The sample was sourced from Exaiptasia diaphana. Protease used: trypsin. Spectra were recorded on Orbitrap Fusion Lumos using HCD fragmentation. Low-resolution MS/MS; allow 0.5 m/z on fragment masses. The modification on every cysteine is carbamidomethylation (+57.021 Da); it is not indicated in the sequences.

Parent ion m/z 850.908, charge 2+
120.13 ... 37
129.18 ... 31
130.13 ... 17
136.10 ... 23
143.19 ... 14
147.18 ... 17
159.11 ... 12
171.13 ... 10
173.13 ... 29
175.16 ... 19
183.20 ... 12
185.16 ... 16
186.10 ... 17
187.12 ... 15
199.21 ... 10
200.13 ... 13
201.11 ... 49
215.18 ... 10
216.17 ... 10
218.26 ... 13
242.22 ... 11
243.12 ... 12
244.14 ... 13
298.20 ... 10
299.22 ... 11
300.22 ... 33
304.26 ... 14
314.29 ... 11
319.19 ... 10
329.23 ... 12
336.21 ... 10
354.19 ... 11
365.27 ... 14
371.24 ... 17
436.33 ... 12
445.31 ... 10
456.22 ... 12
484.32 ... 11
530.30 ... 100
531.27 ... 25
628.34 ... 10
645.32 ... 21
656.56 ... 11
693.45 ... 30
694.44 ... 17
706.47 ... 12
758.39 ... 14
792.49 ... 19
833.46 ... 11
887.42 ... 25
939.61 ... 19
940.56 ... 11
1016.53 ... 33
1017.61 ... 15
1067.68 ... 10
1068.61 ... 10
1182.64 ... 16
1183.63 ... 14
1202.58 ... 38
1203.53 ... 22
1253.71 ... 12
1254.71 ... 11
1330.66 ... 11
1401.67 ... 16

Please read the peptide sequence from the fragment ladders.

The neutral mass of the precursor (m/z 850.908, 2+) is 1699.801 Da.

y series, reading in from the C-terminus, initial value water plus a proton (19.018):
y1 175.16: +156.14 = R
y2 304.26: +129.10 = E
y4 530.30: +226.04 = a mass that would fit E + P, or L/I + L/I
y5 645.32: +115.02 = D
y6 758.39: +113.07 = L/I
y7 887.42: +129.03 = E
y8 1016.53: +129.11 = E
y9 1202.58: +186.05 = W
y10 1330.66: +128.08 = K/Q
y11 1401.67: +71.01 = A
MH+ minus the last y ion: 299.14 = a mass that would fit L/I + W

b-ion ladder, read starting at the N-terminus, from a single proton (1.007):
b2 201.11: +200.10 = a mass that would fit A + E, or L/I + S, or T + V
b3 300.22: +99.11 = V
b4 371.24: +71.02 = A

These singly charged ions give only part of the sequence: <200.10>VA(K/Q)WEELD<226.04>ER. L is written for L/I.

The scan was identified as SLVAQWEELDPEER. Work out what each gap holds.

Gap 200.10 -> SL (200.116)
Gap 226.04 -> PE (226.095)
Total: 1699.805 Da calculated, 1699.801 Da from the precursor.

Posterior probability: 99%
Peak annotations:
| m/z | ion |
|---|---|
| 530.30 | y4 |
| 201.11 | b2 |
| 1202.58 | y9 |
| 1016.53 | y8 |
| 300.22 | b3 |
| 173.13 | a2 |
| 531.27 | y4 M+1 |
| 887.42 | y7 |
| 1203.53 | y9 M+1 |
| 645.32 | y5 |
| 175.16 | y1 |
| 371.24 | b4 |
| 1401.67 | y11 |
| 1017.61 | y8 M+1 |
| 304.26 | y2 |
| 758.39 | y6 |
| 183.20 | b2-18 |
| 159.11 | imm(W) |
| 1330.66 | y10 |
| 628.34 | y5-17 |